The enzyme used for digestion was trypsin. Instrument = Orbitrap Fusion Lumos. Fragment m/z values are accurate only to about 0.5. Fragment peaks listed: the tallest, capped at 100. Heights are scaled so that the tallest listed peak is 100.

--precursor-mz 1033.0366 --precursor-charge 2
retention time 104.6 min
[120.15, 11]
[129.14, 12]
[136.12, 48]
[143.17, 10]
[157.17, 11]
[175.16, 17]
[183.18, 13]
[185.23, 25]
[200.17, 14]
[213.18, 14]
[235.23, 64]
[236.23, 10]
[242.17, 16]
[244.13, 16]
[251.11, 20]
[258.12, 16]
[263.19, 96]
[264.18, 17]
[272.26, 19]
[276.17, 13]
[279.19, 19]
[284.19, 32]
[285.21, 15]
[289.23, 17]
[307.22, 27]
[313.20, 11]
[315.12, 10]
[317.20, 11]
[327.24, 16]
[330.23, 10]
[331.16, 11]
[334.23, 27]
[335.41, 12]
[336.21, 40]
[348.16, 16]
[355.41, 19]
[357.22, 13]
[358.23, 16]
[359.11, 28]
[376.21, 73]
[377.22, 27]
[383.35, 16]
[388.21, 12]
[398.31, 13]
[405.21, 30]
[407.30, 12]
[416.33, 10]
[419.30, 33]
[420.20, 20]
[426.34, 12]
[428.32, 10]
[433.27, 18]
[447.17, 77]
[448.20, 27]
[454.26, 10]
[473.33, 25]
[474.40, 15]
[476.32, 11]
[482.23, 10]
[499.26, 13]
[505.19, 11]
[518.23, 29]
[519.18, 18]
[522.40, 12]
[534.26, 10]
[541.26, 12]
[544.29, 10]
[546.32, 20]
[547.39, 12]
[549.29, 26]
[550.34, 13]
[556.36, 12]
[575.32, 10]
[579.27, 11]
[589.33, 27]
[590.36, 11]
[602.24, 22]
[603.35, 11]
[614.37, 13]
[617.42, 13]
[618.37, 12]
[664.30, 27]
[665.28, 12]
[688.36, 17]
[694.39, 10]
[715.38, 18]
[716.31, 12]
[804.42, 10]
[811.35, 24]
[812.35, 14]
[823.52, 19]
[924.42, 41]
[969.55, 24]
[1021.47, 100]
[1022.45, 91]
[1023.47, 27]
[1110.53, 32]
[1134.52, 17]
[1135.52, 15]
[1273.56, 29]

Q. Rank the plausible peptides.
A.
1) YVLAVAADQLPLFDELC(+57.02)K (99%)

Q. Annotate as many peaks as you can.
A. 120.15 (immonium F), 129.14 (y1-H2O), 235.23 (a2), 263.19 (b2), 307.22 (y2), 348.16 (a3), 358.23 (b3-H2O), 376.21 (b3), 377.22 (b3 isotope), 419.30 (a4), 420.20 (y3), 447.17 (b4), 448.20 (b4 isotope), 546.32 (b5), 549.29 (y4), 589.33 (a6), 617.42 (b6), 664.30 (y5), 665.28 (y5 isotope), 688.36 (b7), 811.35 (y6), 812.35 (y6 isotope), 924.42 (y7), 1021.47 (y8), 1134.52 (y9)

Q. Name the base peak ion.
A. The ion y8 accounts for m/z 1021.47: the last 8 residues (PLFDELCK), charge 1+.